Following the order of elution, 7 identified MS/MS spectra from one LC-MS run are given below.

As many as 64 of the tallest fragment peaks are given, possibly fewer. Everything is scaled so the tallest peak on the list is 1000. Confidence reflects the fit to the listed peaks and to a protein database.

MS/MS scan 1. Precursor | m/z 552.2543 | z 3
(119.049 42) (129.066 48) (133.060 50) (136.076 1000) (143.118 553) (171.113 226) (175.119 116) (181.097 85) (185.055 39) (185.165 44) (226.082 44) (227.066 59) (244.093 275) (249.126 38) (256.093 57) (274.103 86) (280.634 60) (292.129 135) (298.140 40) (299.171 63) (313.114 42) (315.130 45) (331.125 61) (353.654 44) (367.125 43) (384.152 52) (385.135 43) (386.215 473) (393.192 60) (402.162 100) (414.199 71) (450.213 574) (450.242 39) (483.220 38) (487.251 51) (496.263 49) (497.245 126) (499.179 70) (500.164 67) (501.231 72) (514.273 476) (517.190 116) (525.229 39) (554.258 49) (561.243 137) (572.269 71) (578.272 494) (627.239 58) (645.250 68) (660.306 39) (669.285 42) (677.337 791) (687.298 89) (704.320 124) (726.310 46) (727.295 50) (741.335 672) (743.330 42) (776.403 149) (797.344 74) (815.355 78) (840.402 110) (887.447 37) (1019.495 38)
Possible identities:
1) GLQDSADQVYQGAM[Oxidation]R, 99%
PTMs: oxidation on M14
Precursor mass error: -0.4 ppm
Matched intensity: 81%
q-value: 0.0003
Fragment annotation: 129.066 int GA | 136.076 imm. Y | 143.118 a2 | 171.113 b2 | 175.119 y1 | 244.093 int QD | 256.093 int DSA-H2O | 274.103 int DSA | 292.129 int YQ | 299.171 b3 | 313.114 int QDS-H2O | 315.130 int ADQ | 331.125 int QDS | 386.215 y4-CH4SO | 393.192 y3 | 402.162 int QDSA | 414.199 b4 | 450.213 y4 | 483.220 b5-H2O | 501.231 b5 | 514.273 y5-CH4SO | 554.258 b6-H2O | 561.243 y5-NH3 | 572.269 b6 | 578.272 y5 | 669.285 b7-H2O | 677.337 y6-CH4SO | 687.298 b7 | 741.335 y6 | 776.403 y7-CH4SO | 797.344 b8-H2O | 815.355 b8 | 840.402 y7 | 1019.495 y9-CH4SO

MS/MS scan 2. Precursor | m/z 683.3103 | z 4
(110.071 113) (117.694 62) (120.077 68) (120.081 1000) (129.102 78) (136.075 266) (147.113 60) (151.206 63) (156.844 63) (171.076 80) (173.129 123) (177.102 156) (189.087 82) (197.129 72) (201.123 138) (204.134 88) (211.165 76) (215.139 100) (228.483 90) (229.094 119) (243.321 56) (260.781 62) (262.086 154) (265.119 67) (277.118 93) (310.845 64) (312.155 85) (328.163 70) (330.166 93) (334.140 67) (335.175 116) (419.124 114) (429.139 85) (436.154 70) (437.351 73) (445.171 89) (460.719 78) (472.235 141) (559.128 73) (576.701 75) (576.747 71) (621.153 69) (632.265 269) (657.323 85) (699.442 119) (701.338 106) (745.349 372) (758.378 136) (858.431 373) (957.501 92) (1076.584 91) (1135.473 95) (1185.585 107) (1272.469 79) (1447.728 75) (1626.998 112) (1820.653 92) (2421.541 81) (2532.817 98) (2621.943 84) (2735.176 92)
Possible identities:
1) LSYTC[Carbamidomethyl]EEGFEISENNVIIC[Carbamidomethyl]HMGK, 99%
PTMs: carbamidomethylation on C5 and carbamidomethylation on C19
Precursor mass error: -0.5 ppm
Matched intensity: 61%
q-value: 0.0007
Fragment annotation: 110.071 imm. H | 120.081 imm. F | 129.102 y1-H2O | 136.075 imm. Y | 147.113 y1 | 173.129 a2 | 201.123 b2 | 204.134 y2 | 229.094 int NN | 262.086 int TC[Carbamidomethyl] | 265.119 int YT | 277.118 int FE | 312.155 int EIS-H2O | 328.163 int NNV | 330.166 int EIS | 334.140 int EGF | 335.175 y3 | 419.124 int C[Carbamidomethyl]EE | 429.139 int C[Carbamidomethyl]HM | 445.171 int SENN | 472.235 y4 | 632.265 y5 | 701.338 y12^2+ | 745.349 y6 | 858.431 y7 | 957.501 y8 | 1185.585 y10

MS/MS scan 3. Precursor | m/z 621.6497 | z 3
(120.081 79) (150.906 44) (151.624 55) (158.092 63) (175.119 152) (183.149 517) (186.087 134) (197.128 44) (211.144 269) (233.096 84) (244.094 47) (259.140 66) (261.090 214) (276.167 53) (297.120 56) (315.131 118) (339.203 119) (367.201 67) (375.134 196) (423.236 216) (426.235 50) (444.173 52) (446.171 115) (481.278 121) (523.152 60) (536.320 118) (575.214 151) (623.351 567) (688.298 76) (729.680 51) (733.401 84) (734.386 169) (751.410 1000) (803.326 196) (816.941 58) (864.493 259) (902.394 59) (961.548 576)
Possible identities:
1) MENAELDVPIQSIFTR, 99%
PTMs: none
Precursor mass error: +1.5 ppm
Matched intensity: 96%
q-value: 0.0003
Fragment annotation: 120.081 imm. F | 158.092 y1-NH3 | 175.119 y1 | 183.149 int PI-CO | 186.087 int NA | 197.128 int VP | 211.144 int PI | 233.096 a2 | 244.094 int EN | 259.140 y2-NH3 | 261.090 b2 | 276.167 y2 | 297.120 int ENA-H2O | 315.131 int ENA | 339.203 int PIQ | 367.201 y6-H2O^2+ | 375.134 b3 | 423.236 y3 | 426.235 int PIQS | 444.173 int ENAE | 446.171 b4 | 481.278 y8^2+ | 536.320 y4 | 575.214 b5 | 623.351 y5 | 688.298 b6 | 733.401 y6-H2O | 734.386 y6-NH3 | 751.410 y6 | 803.326 b7 | 864.493 y7 | 902.394 b8 | 961.548 y8

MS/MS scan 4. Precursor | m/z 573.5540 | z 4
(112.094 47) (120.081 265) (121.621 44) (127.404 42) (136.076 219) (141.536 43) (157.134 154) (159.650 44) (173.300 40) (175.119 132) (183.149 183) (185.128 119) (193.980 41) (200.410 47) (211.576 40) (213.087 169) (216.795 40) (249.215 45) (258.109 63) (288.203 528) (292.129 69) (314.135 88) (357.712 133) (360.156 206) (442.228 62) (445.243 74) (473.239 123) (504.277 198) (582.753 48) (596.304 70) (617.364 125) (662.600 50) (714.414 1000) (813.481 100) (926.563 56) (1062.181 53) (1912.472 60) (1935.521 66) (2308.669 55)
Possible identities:
1) ALQEATYQTPDFIVPLTDLR, 90%
PTMs: none
Precursor mass error: +1.0 ppm
Matched intensity: 79%
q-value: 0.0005
Fragment annotation: 120.081 imm. F | 136.076 imm. Y | 157.134 a2 | 175.119 y1 | 185.128 b2 | 213.087 int PD | 258.109 int QE | 288.203 y2 | 292.129 int YQ | 314.135 int TPD | 357.712 y6^2+ | 360.156 int PDF | 442.228 b4 | 473.239 int PDFI | 504.277 y4 | 596.304 b6-H2O | 617.364 y5 | 714.414 y6 | 813.481 y7 | 926.563 y8

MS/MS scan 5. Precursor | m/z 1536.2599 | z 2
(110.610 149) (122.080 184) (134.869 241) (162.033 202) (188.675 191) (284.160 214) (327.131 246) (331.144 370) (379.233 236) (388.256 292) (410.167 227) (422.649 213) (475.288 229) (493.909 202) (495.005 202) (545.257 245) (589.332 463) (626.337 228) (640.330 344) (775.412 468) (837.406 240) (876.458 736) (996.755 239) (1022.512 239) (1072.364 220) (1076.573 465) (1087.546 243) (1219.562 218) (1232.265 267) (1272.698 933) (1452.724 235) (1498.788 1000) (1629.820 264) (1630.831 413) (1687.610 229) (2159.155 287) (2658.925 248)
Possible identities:
1) SSSTVTLGC[Carbamidomethyl]LVSSYMPEPVTVTWNSGALK, 90%
PTMs: carbamidomethylation on C9
Precursor mass error: +2.0 ppm
Matched intensity: 53%
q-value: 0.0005
Fragment annotation: 331.144 int LGC[Carbamidomethyl] | 388.256 y4 | 475.288 y5 | 545.257 b6-H2O | 589.332 y6 | 775.412 y7 | 876.458 y8 | 1076.573 y10 | 1087.546 b11-H2O | 1272.698 y12 | 1498.788 y14 | 1629.820 y15 | 1630.831 y15 isotope

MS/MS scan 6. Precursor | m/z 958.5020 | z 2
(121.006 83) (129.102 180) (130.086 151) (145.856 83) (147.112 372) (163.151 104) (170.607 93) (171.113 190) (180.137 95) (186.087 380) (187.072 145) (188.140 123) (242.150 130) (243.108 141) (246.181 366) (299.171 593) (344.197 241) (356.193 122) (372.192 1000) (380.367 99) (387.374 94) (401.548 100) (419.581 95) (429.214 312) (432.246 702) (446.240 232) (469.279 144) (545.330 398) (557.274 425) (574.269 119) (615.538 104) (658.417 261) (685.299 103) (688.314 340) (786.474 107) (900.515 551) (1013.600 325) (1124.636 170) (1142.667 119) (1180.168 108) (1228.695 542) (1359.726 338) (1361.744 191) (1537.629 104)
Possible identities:
1) [Gln->pyro-Glu]-QFLGQMSQLNQLLGEVK, 99%
PTMs: cyclisation to pyroglutamate on the N-terminus
Precursor mass error: +1.1 ppm
Matched intensity: 83%
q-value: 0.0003
Fragment annotation: 129.102 y1-H2O | 130.086 y1-NH3 | 147.112 y1 | 171.113 int LG | 186.087 int GQ | 187.072 int GE | 242.150 int QL | 243.108 int NQ | 246.181 y2 | 299.171 int LGQ | 344.197 a3 | 356.193 int QLN | 372.192 b3 | 429.214 b4 | 432.246 y4 | 446.240 int FLGQ | 469.279 int LNQL | 545.330 y5 | 557.274 b5 | 658.417 y6 | 688.314 b6 | 786.474 y7 | 900.515 y8 | 1013.600 y9 | 1124.636 y10-NH3 | 1228.695 y11 | 1359.726 y12

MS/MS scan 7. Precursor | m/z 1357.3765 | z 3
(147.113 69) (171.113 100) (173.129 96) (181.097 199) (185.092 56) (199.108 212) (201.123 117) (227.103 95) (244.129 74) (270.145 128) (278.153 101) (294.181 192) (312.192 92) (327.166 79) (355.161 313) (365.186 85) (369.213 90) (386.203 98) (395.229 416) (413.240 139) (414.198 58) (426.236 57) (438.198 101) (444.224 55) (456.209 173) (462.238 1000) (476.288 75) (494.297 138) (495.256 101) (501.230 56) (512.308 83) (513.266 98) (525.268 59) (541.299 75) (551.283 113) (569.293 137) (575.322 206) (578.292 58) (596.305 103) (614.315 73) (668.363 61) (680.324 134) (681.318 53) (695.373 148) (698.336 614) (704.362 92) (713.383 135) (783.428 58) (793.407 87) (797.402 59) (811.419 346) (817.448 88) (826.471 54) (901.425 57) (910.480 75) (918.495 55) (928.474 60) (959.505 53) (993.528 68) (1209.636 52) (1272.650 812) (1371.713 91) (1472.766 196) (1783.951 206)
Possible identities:
1) SISVGSTVLDLNTVASNIADSELPTITVPEQTLEIPSMK, 90%
PTMs: none
Precursor mass error: +1.2 ppm
Matched intensity: 71%
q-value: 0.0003
Fragment annotation: 147.113 y1 | 171.113 int VA | 173.129 a2 | 181.097 int PT-H2O | 185.092 int PS | 199.108 int PT | 201.123 b2 | 227.103 int PE | 244.129 int SVG | 270.145 b3-H2O | 278.153 y2 | 294.181 int LPT-H2O | 312.192 int LPT | 355.161 int PEQ | 365.186 y3 | 369.213 b4-H2O | 386.203 int NTVA | 413.240 int PTIT | 414.198 int NIAD | 426.236 b5-H2O | 444.224 y4-H2O | 456.209 int PEQT | 462.238 y4 | 512.308 int PTITV | 513.266 b6-H2O | 569.293 int PEQTL | 575.322 y5 | 614.315 b7-H2O | 698.336 int PEQTLE | 704.362 y6 | 713.383 b8-H2O | 817.448 y7 | 826.471 b9-H2O | 918.495 y8 | 959.505 b10 | 1272.650 y11 | 1371.713 y12 | 1472.766 y13 | 1783.951 y16

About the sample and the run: Digestion enzyme: trypsin. Which instrument? Q Exactive.